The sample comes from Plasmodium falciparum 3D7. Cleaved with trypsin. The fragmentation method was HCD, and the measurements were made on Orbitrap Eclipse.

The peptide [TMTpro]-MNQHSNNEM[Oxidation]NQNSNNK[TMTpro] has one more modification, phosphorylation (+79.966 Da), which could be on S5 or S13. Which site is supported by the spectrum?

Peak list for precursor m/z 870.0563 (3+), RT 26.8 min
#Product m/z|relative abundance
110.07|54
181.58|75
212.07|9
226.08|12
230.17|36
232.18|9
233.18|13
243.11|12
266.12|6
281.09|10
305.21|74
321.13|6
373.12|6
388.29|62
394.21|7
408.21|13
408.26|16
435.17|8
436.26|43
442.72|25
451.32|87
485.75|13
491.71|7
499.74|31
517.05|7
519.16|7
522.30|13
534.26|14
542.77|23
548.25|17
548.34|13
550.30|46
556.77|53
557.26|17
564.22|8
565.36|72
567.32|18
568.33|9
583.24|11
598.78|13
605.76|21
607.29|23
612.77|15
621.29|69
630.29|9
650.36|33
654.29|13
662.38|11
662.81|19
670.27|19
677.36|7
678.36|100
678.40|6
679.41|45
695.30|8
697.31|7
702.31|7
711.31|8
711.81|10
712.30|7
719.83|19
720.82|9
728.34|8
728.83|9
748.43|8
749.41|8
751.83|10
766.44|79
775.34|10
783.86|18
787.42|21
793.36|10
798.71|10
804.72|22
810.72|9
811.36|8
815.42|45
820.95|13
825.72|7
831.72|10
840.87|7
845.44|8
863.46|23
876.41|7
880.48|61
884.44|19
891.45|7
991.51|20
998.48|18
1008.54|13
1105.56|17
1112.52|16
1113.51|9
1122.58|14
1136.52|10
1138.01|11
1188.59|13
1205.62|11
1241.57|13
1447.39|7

The modification sits at S5, so the peptide is [TMTpro]-MNQHS[Phospho]NNEM[Oxidation]NQNSNNK[TMTpro]. Modification at S5 explains b7 2+ at 605.76, y4 at 766.44 and y5 at 880.48; modification at S13 does not.

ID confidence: high, 99%
Annotation:
| m/z | ion |
|---|---|
| 451.32 | y1 |
| 565.36 | y2 |
| 679.41 | y3 |
| 766.44 | y4 |
| 880.48 | y5 |
| 1008.54 | y6 |
| 1122.58 | y7 |
| 436.26 | b1 |
| 550.30 | b2 |
| 678.36 | b3 |
| 815.42 | b4 |
| 408.21 | b4 2+ |
| 491.71 | b5 2+ |
| 605.76 | b7 2+ |
| 670.27 | b8 2+ |
| 548.34 | y2-NH3 |
| 662.38 | y3-NH3 |
| 748.43 | y4-H2O |
| 749.41 | y4-NH3 |
| 863.46 | y5-NH3 |
| 991.51 | y6-NH3 |
| 1105.56 | y7-NH3 |
| 1205.62 | y8-CH4SO |
| 884.44 | b5-H3PO4 |
| 442.72 | b5-H3PO4 2+ |
| 998.48 | b6-H3PO4 |
| 499.74 | b6-H3PO4 2+ |
| 1112.52 | b7-H3PO4 |
| 556.77 | b7-H3PO4 2+ |
| 1241.57 | b8-H3PO4 |
| 621.29 | b8-H3PO4 2+ |
| 751.83 | b10-H3PO4 2+ |
| 408.26 | a1 |
| 522.30 | a2 |
| 650.36 | a3 |
| 787.42 | a4 |
| 243.11 | internal NQ |
| 266.12 | internal QH |
| 110.07 | imm H |
| 305.21 | cleaved tag |